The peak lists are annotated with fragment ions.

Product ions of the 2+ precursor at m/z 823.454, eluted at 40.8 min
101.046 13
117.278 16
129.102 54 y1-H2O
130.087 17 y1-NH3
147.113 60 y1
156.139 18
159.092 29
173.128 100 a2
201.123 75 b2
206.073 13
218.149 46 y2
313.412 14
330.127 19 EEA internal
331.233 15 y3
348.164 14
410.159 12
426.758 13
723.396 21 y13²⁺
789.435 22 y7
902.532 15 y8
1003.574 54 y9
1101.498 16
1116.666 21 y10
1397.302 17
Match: TVEEALTIKNTDIAK [confident, 99%]
Modified residues: none; Molecular formula: C71H124N18O26; Monoisotopic mass: 1644.8934 Da; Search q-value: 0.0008; Protein: Iron-sulfur cluster assembly enzyme ISCU (ISCU, Q9H1K1); Position in protein: 113-127; Species: Homo sapiens; Stretches of unproven order: T1-V2, E3-A5, K9-D12

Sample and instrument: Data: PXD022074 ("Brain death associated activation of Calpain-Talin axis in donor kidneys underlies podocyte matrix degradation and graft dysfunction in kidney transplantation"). Taxon: Homo sapiens. Biopsies homogenised in RIPA with inhibitors; pools of five per outcome separated by SDS-PAGE, lanes cut into horizontal slices, in-gel reduction, alkylation and trypsin digestion; nano-UHPLC-MS/MS on Q Exactive HF, label-free. Sample conditions: run type: fraction series; material: kidney cortex biopsy, pooled; fraction: gel slice 22. Proteins were proteolysed with trypsin. MS instrument: Q Exactive HF.